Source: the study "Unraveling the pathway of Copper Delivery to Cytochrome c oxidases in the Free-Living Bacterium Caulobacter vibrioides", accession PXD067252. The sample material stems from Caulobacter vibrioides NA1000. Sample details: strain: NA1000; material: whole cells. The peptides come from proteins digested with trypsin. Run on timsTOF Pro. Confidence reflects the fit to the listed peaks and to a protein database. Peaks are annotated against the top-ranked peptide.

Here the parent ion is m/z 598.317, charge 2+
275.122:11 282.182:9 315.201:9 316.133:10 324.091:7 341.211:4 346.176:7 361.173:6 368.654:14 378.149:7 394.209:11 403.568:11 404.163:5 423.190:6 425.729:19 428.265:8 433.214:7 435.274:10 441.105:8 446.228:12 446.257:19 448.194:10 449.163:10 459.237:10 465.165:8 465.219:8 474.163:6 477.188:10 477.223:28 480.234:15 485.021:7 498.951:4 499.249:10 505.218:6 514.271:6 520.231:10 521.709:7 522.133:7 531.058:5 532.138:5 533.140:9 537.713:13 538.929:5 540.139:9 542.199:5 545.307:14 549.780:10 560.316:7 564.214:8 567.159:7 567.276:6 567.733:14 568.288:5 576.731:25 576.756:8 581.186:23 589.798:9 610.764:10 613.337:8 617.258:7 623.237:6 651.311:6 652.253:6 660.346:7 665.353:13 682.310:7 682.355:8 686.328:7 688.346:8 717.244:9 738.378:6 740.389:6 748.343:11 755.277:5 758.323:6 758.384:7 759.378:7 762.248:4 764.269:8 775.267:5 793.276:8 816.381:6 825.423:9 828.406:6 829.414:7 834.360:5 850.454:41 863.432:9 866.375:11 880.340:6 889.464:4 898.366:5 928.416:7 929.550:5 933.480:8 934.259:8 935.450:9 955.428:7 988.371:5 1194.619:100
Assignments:
m/z 282.182: b3-CH4SO
m/z 346.176: b3
m/z 425.729: y8²⁺
m/z 499.249: y9²⁺
m/z 514.271: b5
m/z 545.307: y5
m/z 589.798: precursor-NH3²⁺
m/z 682.355: y6
m/z 850.454: y8
ID: VVM[Oxidation]PAHIGAER
How sure: 0.90
Elemental formula: C51H86N16O15S
Matched intensity: 12%
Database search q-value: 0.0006
Taxon: Caulobacter vibrioides
Neutral mass: 1194.619 Da
Order taken from the database: P4-A5, I7-R11